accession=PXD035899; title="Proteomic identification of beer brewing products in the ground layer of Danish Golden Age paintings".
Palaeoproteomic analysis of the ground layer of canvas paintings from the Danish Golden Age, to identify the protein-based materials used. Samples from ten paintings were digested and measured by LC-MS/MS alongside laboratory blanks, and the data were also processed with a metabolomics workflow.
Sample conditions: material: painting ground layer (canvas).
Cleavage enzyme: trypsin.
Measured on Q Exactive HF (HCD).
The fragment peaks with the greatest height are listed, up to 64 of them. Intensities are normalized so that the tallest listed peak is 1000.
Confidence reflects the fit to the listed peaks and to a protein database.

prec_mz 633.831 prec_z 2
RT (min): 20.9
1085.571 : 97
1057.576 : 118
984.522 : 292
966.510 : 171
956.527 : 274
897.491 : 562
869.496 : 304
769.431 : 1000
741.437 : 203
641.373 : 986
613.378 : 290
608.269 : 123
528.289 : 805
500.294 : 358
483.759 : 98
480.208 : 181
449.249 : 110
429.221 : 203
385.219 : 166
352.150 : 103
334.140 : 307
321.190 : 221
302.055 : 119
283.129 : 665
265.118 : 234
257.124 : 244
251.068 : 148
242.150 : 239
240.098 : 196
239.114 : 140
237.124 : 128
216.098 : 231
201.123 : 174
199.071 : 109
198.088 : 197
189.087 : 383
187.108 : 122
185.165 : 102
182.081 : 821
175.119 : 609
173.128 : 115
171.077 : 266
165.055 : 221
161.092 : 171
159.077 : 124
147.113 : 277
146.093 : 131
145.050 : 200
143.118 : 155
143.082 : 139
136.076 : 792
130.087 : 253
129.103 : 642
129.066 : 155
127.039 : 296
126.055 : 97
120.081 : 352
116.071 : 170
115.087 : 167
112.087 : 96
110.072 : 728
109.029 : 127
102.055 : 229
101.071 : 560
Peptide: GRSQVLQQSTY, probability 0.99
Modifications: none
Theoretical neutral mass: 1265.6364 Da
Share of listed intensity explained: 63%
Bonds covered: 7 of 10
Peptide ends: one end was not made by the enzyme
Order not shown by the fragments: G1-Q4
Assigned peaks: imm(Q) = 101.071 | imm(R-NH3) = 112.087 | imm(Y) = 136.076 | int ST-CO = 161.092 | int ST-H2O = 171.077 | y1 = 182.081 | int ST = 189.087 | int SQ-H2O = 198.088 | int SQ = 216.098 | int LQ = 242.150 | int QQ = 257.124 | y2-H2O = 265.118 | y2 = 283.129 | b6++ = 321.190 | y3-H2O = 352.150 | b7++ = 385.219 | b4 = 429.221 | b8++ = 449.249 | y4-H2O = 480.208 | b9-H2O++ = 483.759 | a5 = 500.294 | b5 = 528.289 | y5-H2O = 608.269 | a6 = 613.378 | b6 = 641.373 | a7 = 741.437 | b7 = 769.431 | a8 = 869.496 | b8 = 897.491 | a9 = 956.527 | b9-H2O = 966.510 | b9 = 984.522 | a10 = 1057.576 | b10 = 1085.571